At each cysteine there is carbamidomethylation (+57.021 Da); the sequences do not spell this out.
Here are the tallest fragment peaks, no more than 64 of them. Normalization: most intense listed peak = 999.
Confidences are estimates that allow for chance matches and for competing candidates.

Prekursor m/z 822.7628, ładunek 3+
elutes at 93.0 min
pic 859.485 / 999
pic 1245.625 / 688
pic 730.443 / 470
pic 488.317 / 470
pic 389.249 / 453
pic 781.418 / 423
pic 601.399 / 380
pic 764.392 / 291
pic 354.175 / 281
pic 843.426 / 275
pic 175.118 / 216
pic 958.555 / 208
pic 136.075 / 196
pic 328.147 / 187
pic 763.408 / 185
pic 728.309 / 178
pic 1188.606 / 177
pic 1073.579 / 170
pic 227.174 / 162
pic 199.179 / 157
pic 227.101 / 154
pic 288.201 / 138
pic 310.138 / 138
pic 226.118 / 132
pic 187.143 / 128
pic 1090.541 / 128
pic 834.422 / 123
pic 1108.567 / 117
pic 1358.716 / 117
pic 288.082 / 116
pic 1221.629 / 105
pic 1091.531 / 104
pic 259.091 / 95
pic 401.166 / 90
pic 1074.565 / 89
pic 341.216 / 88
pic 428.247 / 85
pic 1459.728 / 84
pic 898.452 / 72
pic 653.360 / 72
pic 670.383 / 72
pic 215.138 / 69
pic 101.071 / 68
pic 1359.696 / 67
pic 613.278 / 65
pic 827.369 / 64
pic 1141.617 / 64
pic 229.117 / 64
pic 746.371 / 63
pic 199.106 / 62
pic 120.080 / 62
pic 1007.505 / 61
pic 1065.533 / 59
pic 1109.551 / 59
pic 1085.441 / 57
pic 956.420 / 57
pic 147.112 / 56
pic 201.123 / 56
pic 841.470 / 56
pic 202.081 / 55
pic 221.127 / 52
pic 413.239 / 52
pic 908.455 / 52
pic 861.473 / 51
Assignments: {"859.485": "y(7)", "1245.625": "y(11)", "730.443": "y(6)", "488.317": "y(4)", "389.249": "y(3)", "781.418": "b(7)", "601.399": "y(5)", "764.392": "b(7)-NH3", "354.175": "internal-PQQ", "843.426": "y(15)++", "175.118": "y(1)", "958.555": "y(8)", "328.147": "internal-PET", "763.408": "b(7)-H2O", "1188.606": "y(10)", "1073.579": "y(9)", "227.174": "b(2)", "199.179": "a(2)", "227.101": "internal-PE", "288.201": "y(2)", "310.138": "internal-PET-H2O", "226.118": "internal-PQ", "187.143": "internal-TI-CO", "1090.541": "b(10)-H2O", "834.422": "y(15)-H2O++", "1108.567": "b(10)", "1358.716": "y(12)", "288.082": "internal-GDD", "1091.531": "b(10)-NH3", "259.091": "internal-EE", "401.166": "internal-IGDD", "341.216": "b(3)", "428.247": "b(4)", "898.452": "y(16)-H2O++", "653.360": "b(6)", "215.138": "internal-TI", "101.071": "Imm-Q", "613.278": "internal-PETIGD", "229.117": "internal-VE", "199.106": "internal-PE-CO", "1007.505": "b(9)", "201.123": "internal-VT", "841.470": "y(7)-H2O", "202.081": "internal-NS"}
Suggested sequence: LLNSPQQPETIGDDVEEIVTLR
Estimated confidence: 99%
Could also be: none in contention
Elemental formula: C106H176N28O39
Calculated mass: 2465.2649 Da
Precursor mass error: +0.7 ppm
Intensity explained: 85%
Bond coverage: 18 of 21
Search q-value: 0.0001
Measured neutral mass: 2465.267 Da

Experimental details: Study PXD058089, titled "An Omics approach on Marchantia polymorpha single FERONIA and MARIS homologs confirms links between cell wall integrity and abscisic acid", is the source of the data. Species of origin: Marchantia polymorpha. Experimental condition: run type: fraction series; material: thallus with rhizoids; pooled conditions: Tak-1, Tak-2, Mpfer-1, Mpmri-1; extract: strong cation exchange fractionation; fraction: SCX fraction 6. Cleaved with trypsin. Run on Q Exactive Plus, fragmented with HCD.